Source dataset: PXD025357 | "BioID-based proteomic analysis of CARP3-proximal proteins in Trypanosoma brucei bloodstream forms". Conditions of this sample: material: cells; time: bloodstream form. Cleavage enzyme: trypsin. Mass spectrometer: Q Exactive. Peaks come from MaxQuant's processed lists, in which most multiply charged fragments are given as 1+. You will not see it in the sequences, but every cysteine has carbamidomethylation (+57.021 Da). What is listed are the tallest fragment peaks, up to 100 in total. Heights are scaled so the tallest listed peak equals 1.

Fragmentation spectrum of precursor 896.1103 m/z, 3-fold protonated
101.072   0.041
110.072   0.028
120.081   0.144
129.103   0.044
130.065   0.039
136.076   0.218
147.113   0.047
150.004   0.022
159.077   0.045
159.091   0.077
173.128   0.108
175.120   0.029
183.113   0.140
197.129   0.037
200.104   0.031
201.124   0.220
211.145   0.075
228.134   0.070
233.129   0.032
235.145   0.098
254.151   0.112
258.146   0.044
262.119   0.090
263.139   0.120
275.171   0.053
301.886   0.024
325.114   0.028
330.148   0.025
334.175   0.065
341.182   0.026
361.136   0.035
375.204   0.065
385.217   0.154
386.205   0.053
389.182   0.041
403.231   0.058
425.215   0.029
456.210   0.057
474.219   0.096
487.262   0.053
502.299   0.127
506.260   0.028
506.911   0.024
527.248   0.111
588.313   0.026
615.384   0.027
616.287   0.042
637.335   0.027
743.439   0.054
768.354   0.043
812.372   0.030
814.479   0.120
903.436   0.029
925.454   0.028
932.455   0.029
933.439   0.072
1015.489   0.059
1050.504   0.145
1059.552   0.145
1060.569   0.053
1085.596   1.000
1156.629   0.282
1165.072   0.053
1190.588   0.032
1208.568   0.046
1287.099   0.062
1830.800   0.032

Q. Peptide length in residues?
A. It contains 26 residues.

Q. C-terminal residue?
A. K, lysine.

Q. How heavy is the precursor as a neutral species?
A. M = (m/z − 1.00728) × 3 = 2685.309 Da.

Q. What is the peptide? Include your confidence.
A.
- ISASDLAASSLHEDVMGGMAQLVQQK, probability 99%

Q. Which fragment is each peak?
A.
| m/z | ion |
|---|---|
| 201.124 | b(2) |
| 385.217 | y(3)-H2O |
| 1050.504 | y(20)++ |
| 1059.552 | y(10) |
| 183.113 | b(2)-H2O |
| 502.299 | y(4) |
| 814.479 | y(7) |
| 254.151 | b(3)-H2O |
| 173.128 | a(2) |
| 474.219 | b(5) |
| 1287.099 | y(25)++ |
| 403.231 | y(3) |
| 456.210 | b(5)-H2O |
| 743.439 | y(6) |
| 275.171 | y(2) |
| 386.205 | y(3)-NH3 |
| 147.113 | y(1) |
| 129.103 | y(1)-H2O |
| 258.146 | y(2)-NH3 |
| 101.072 | immonium Q |
| 361.136 | SASD internal |
| 1190.588 | y(11) |
| 903.436 | b(10) |
| 425.215 | SSLH internal |
| 110.072 | immonium H |
| 615.384 | y(5) |
| 341.182 | b(4)-H2O |

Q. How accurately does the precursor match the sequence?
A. The calculated m/z is 896.1107, so the error is -0.4 ppm.